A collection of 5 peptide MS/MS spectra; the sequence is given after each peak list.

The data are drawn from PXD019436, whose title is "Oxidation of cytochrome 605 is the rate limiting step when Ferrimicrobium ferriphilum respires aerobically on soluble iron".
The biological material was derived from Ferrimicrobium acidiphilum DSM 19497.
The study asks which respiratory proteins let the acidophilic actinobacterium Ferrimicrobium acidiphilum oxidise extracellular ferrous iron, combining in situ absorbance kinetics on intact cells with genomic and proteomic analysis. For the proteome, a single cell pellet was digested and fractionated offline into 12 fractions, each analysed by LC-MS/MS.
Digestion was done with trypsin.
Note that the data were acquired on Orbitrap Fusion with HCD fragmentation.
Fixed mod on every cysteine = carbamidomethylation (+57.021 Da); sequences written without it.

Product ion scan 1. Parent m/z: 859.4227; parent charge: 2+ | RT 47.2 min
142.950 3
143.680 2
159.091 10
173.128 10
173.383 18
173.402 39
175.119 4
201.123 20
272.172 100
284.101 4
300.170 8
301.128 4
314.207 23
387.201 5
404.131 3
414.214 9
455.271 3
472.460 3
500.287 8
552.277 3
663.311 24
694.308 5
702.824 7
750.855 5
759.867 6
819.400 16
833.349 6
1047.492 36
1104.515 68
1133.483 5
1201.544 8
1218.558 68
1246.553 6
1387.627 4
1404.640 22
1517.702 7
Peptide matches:
1. SILWNGPMGVFEDPR (99%)
Measured neutral mass: 1716.831 Da
Peaks accounted for: y1 = 175.119; y2 = 272.172; y3 = 387.201; y5 = 663.311; y7 = 819.400; y9 = 1047.492; y10 = 1104.515; y11 = 1218.558; y12 = 1404.640; y12²⁺ = 702.824; b2 = 201.123; b3 = 314.207; b4 = 500.287; y12-NH3²⁺ = 694.308; y13-NH3²⁺ = 750.855; a2 = 173.128; internal LW = 300.170; internal WN = 301.128; internal LWN = 414.214; imm. W = 159.091

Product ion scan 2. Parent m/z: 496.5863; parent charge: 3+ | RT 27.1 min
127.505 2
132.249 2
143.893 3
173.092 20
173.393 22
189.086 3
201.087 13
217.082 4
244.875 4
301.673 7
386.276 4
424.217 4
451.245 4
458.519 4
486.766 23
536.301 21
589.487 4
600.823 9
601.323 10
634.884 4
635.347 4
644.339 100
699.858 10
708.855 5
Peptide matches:
1. AESEVAALDREAAR (99%)
Measured neutral mass: 1486.737 Da
Peaks accounted for: y5²⁺ = 301.673; y8²⁺ = 451.245; y9²⁺ = 486.766; y10²⁺ = 536.301; y11²⁺ = 600.823; y12²⁺ = 644.339; y13²⁺ = 708.855; b2 = 201.087; y13-H2O²⁺ = 699.858; a2 = 173.092; internal ES-CO = 189.086; internal ES = 217.082; y11²⁺ isotope = 601.323

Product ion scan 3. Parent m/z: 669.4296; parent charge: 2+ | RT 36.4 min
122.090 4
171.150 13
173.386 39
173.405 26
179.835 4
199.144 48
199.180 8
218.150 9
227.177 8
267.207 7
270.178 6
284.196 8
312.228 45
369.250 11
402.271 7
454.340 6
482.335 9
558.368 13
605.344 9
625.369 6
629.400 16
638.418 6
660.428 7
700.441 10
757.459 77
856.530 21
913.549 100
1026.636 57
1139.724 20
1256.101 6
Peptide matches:
1. VVILGVGAAGVAIAK (99%)
Measured neutral mass: 1336.845 Da
Peaks accounted for: y2 = 218.150; y4 = 402.271; y6 = 558.368; y7 = 629.400; y8 = 700.441; y9 = 757.459; y10 = 856.530; y11 = 913.549; y12 = 1026.636; y13 = 1139.724; b2 = 199.144; b3 = 312.228; b5 = 482.335; b7 = 638.418; a2 = 171.150; a5 = 454.340; precursor-H2O²⁺ = 660.428; internal IL-CO = 199.180; internal IL = 227.177; internal ILG = 284.196

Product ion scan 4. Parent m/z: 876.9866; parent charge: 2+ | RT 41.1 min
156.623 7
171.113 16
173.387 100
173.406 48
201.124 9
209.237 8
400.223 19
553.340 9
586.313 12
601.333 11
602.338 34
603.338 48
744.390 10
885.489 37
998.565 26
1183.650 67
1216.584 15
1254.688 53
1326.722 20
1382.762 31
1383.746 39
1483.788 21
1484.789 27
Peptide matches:
1. VAVTGAAGQISYSLLFR (90%)
Measured neutral mass: 1751.959 Da
Peaks accounted for: y7 = 885.489; y8 = 998.565; y10 = 1183.650; y11 = 1254.688; y13 = 1382.762; y14 = 1483.788; b2 = 171.113; y14 isotope = 1484.789

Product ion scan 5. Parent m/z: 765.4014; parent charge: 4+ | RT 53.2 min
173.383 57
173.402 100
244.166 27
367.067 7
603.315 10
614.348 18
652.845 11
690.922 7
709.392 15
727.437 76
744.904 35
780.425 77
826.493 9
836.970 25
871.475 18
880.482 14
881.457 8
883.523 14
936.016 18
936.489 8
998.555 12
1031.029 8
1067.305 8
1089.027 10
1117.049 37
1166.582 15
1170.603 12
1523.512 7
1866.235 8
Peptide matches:
1. SLEGAAHLFAHAVLAALSEGDDGVLDAALPK (90%)
Measured neutral mass: 3057.576 Da
Peaks accounted for: y2 = 244.166; y6 = 614.348; y7 = 727.437; y8 = 826.493; y9 = 883.523; y10 = 998.555; y12 = 1170.603; b12²⁺ = 603.315; b13²⁺ = 652.845; b14²⁺ = 709.392; b15²⁺ = 744.904; b16²⁺ = 780.425; b17²⁺ = 836.970; b18²⁺ = 880.482; b21²⁺ = 1031.029; b23²⁺ = 1117.049; b24²⁺ = 1166.582; b18-H2O²⁺ = 871.475